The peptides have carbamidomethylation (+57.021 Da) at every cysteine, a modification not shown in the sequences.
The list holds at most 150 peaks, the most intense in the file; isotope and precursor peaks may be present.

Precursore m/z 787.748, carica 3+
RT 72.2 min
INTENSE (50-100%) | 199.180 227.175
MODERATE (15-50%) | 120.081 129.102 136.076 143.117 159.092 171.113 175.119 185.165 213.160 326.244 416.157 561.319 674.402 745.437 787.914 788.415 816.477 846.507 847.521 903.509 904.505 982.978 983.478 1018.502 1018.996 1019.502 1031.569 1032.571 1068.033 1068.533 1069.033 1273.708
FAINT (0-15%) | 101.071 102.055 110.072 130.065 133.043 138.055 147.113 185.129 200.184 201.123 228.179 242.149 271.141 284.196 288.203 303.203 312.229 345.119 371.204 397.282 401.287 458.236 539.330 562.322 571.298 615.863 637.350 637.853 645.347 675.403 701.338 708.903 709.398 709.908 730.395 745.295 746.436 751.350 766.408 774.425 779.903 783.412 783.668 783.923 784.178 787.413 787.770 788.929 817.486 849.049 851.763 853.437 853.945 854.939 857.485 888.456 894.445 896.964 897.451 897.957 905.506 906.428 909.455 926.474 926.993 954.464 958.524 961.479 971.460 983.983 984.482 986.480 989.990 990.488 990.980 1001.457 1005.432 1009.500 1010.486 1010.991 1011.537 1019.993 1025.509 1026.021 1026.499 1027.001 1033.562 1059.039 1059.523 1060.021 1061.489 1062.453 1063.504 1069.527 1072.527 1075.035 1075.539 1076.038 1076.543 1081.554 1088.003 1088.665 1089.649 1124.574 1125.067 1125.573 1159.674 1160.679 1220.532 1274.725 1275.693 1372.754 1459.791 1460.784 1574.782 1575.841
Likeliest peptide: ILVAGDSMDSVKQ[Deamidated]SAALCLLRL, 0.90
Elemental formula: C101H177N27O33S2; Share of listed intensity explained: 37%; Bonds covered: 12 of 21; Measured neutral mass: 2360.222 Da
Peak assignments: 227.175 (b2) | 199.180 (a2) | 1068.533 (y20 2+ M+1) | 1018.996 (y19 2+ M+1) | 1018.502 (y19 2+) | 1068.033 (y20 2+) | 1069.033 (y20 2+ M+2) | 1273.708 (y11) | 982.978 (y18 2+) | 983.478 (y18 2+ M+1) | 1019.502 (y19 2+ M+2) | 326.244 (b3) | 674.402 (y5) | 983.983 (y18 2+ M+2) | 228.179 (b2 M+1) | 1059.523 (y20-NH3 2+) | 1069.527 (y20 2+ M+3) | 853.945 (y15 2+ M+1) | 1060.021 (y20-NH3 2+ M+1) | 1125.573 (y21 2+ M+2) | 401.287 (y3) | 954.464 (y17 2+) | 675.403 (y5 M+1) | 853.437 (y15 2+) | 200.184 (a2 M+1) | 888.456 (y16-NH3 2+) | 1125.067 (y21 2+ M+1) | 284.196 (internal-LVA) | 896.964 (y16 2+) | 288.203 (y2) | 1059.039 (y20-H2O 2+) | 1574.782 (b16) | 1124.574 (y21 2+) | 397.282 (b4) | 1009.500 (y19-H2O 2+) | 984.482 (y18 2+ M+3) | 133.043 (imm. C(cam)) | 971.460 (b10-H2O)

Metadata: The sample comes from Homo sapiens. Recorded for this sample: extract: K-GG peptide immunoprecipitation; dose: 5 mg protein input. Tandem mass spectra were obtained by HCD.